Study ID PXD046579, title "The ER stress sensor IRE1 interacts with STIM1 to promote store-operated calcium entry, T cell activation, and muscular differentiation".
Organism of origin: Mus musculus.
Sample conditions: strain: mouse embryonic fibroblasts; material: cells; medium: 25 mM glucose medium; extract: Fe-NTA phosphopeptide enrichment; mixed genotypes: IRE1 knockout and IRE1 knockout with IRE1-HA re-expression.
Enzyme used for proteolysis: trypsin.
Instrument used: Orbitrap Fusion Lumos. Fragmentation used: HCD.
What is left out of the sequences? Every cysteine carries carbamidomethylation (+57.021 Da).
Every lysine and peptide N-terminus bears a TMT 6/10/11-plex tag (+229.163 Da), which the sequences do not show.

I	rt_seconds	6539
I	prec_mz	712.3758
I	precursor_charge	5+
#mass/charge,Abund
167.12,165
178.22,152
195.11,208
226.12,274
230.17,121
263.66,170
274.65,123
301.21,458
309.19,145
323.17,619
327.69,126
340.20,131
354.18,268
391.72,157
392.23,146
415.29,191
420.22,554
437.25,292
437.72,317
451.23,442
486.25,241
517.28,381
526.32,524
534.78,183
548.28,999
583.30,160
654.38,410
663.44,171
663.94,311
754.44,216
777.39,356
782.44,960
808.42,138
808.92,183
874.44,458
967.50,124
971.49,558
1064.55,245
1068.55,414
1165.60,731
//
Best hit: APQQQPPPQQPPPPQPPPQQPPPPPSYSPAR 90%
Modifications: only the fixed ones; Elemental formula: C160[13C]4H246N43[15N]O45; Mass error: +0.2 ppm; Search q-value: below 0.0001; Protein match: Heterogeneous nuclear ribonucleoprotein U-like protein 1 (Hnrnpul1, Q8VDM6); Protein positions: 694-724; Taxon: Mus musculus; Observed mass: 3556.843 Da; Residues the ladder does not order: P2-Q3, P6-P16, P17-Q20, P25-R31
Fragment ions:
167.12,internal-PP-CO
195.11,internal-PP
226.12,internal-PQ
230.17,intact tag
301.21,b1
323.17,internal-QPP
354.18,internal-PQQ
420.22,internal-QPPP
437.72,y8++
451.23,internal-QQPP
486.25,y9++
517.28,internal-PPPPQ
526.32,b3
534.78,y10++
548.28,internal-PPPQQ
583.30,y11++
654.38,b4
754.44,a5
777.39,y7
782.44,b5
808.42,y15++
808.92,y15++ 13C
874.44,y8
971.49,y9
1068.55,y10
1165.60,y11